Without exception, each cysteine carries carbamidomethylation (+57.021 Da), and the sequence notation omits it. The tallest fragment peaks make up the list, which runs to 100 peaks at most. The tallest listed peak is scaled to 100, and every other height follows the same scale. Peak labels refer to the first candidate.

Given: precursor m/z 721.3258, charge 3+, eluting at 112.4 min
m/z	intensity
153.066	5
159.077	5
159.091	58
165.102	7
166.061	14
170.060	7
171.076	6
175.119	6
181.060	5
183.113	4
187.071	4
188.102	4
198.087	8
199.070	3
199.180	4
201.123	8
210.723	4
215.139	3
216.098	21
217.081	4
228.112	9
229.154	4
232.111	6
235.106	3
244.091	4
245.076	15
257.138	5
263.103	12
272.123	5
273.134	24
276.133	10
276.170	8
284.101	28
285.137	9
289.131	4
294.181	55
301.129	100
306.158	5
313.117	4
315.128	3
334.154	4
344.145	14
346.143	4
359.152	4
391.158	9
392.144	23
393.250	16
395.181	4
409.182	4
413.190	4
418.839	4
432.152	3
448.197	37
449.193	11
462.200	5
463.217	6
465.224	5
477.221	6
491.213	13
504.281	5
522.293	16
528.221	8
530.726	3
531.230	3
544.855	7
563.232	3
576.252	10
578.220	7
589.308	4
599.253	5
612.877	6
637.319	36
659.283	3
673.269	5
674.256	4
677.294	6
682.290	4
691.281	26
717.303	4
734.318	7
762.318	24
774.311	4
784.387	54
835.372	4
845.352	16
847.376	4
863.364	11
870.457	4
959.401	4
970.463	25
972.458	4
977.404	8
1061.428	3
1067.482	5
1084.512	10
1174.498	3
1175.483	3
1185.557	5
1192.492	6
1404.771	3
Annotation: 159.077 (internal DA-28), 159.091 (Imm-W), 187.071 (internal DA), 188.102 (internal TN-28), 198.087 (internal TN-18), 216.098 (internal TN), 217.081 (internal DE-28), 235.106 (internal FD-28), 244.091 (internal QD), 245.076 (internal DE), 257.138 (internal HF-28), 263.103 (internal FD), 273.134 (a2), 276.133 (internal FQ), 276.170 (y2-18), 285.137 (internal HF), 294.181 (y2), 301.129 (b2), 306.158 (internal WF-28), 315.128 (internal QDA), 334.154 (internal WF), 344.145 (internal DEV), 346.143 (b5^2+), 391.158 (internal FQD), 392.144 (internal FDE), 393.250 (y3), 413.190 (internal HFQ), 448.197 (b3), 462.200 (internal FQDA), 477.221 (y7-17^2+), 491.213 (internal FDEV), 504.281 (y4-18), 522.293 (y4), 528.221 (internal HFQD), 530.726 (b9-18^2+), 531.230 (b9-18^2+ iso1), 576.252 (b4), 578.220 (internal WFDE), 637.319 (y5), 673.269 (b5-18), 674.256 (b5-17), 691.281 (b5), 762.318 (b6), 784.387 (y6), 835.372 (a7), 845.352 (b7-18), 863.364 (b7), 959.401 (b8-18), 970.463 (y7), 977.404 (b8), 1061.428 (b9-17), 1067.482 (y8-17), 1084.512 (y8), 1174.498 (b10-18), 1175.483 (b10-17), 1185.557 (y9), 1192.492 (b10)
Leading candidate: YHFQDATNTNWFDEVFK (prob. 99%)
Mods: none; Elemental formula: C101H132N24O30; Calculated monoisotopic mass: 2160.9541 Da; Bonds covered: 14 of 16; Observed mass: 2160.956 Da

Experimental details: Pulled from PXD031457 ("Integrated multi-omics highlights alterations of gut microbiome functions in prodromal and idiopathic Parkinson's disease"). Experimental condition: organism: human gut metagenome; material: feces. Proteolysis: trypsin. Spectra from Q Exactive HF.